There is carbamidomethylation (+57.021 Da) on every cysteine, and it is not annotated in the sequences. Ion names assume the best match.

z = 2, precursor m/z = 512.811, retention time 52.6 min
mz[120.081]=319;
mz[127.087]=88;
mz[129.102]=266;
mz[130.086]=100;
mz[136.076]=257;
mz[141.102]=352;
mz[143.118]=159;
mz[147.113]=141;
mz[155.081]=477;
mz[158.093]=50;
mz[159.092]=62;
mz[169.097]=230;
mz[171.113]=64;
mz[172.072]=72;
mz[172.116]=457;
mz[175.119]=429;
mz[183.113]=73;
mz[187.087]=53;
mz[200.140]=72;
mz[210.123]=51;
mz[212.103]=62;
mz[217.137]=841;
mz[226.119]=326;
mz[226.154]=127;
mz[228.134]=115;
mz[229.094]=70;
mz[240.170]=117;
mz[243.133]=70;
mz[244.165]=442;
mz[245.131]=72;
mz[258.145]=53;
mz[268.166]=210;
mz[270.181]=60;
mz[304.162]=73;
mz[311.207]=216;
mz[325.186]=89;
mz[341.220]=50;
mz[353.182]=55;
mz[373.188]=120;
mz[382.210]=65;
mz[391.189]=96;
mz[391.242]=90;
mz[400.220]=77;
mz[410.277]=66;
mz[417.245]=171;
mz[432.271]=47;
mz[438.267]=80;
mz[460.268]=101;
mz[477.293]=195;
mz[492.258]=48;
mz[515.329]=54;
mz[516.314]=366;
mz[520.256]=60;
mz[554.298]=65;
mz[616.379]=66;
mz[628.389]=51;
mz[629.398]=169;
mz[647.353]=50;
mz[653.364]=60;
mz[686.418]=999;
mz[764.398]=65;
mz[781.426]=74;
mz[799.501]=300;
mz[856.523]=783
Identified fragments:
ion	m/z
y1 +R	175.119
y2 +E	304.162
y3 +L	417.245
y4 +V	516.314
y5 +L	629.398
y6 +G	686.418
y7 +L	799.501
y8 +G	856.523
y9++ +P	477.293
b2 +AP	169.097
b3 +G	226.119
y1-NH3	158.093
y3-NH3	400.220
a2	141.102
int(PG-CO)	127.087
int(GL-CO)	143.118
int(PG)	155.081
int(GL)	171.113
int(GLG)	228.134
int(LE)	243.133
int(PGL)	268.166
int(GLV)	270.181
int(PGLG)	325.186
int(GLGL)	341.220
Leading candidate: APGLGLVLER - high
Elemental formula: C46H81N13O13
Calculated mass: 1023.6077 Da
Share of listed intensity explained: 53%
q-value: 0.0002
Protein match: Pseudouridylate synthase 1 homolog (PUS1, Q9Y606)
Position in protein: 328-337
Precursor neutral mass: 1023.607 Da
Order taken from the database: none

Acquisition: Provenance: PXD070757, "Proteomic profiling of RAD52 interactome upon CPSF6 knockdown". Source organism: Homo sapiens. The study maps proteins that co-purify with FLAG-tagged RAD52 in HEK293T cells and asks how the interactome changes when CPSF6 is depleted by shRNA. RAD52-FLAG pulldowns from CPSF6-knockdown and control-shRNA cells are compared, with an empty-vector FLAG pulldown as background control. Recorded for this sample: strain: HEK293T; material: cells; genotype: control shRNA; treatment: RAD52-FLAG bait; extract: anti-FLAG immunoprecipitation. Protease for the digest: trypsin. The fragmentation method was HCD, and the measurements were made on Q Exactive.